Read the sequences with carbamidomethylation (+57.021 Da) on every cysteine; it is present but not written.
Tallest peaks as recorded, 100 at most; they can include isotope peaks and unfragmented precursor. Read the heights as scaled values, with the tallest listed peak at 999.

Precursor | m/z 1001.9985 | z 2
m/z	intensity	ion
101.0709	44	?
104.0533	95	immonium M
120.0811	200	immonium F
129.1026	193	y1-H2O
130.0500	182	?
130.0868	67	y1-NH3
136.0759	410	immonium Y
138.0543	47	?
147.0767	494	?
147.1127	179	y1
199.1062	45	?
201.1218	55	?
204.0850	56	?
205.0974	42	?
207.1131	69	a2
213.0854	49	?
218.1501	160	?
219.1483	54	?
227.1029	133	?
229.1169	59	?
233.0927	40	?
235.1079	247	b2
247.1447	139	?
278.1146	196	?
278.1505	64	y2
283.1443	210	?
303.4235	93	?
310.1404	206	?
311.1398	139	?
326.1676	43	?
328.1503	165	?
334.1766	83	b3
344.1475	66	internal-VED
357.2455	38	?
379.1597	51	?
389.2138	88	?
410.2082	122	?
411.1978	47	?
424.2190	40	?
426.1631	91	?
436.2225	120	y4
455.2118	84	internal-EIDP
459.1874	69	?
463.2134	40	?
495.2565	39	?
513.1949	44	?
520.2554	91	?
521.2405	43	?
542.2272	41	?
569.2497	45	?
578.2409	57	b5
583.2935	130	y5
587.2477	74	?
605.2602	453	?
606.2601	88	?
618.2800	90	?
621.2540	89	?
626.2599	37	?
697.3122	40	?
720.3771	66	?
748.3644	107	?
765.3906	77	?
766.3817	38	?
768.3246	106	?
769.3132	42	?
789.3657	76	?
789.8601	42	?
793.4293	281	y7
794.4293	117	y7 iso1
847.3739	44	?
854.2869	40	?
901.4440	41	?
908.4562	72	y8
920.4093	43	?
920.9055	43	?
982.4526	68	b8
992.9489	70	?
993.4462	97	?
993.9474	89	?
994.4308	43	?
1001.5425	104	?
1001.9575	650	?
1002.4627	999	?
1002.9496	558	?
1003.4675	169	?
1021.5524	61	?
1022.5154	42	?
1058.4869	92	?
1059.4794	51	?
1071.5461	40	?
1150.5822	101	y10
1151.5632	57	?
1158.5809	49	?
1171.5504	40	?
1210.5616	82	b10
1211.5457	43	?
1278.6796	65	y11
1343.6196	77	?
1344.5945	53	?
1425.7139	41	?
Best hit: YAVEDFKEIDPIFGTMK (0.99)
Formula: C93H139N19O28S
Precursor error: +3.3 ppm
Explained intensity: 25%
Bond coverage: 12 of 16

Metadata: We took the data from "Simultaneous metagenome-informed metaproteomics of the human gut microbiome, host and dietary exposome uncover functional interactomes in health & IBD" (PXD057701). The study's record names Homo sapiens and Mus musculus. The proteins had been digested by trypsin. Fragmentation | HCD.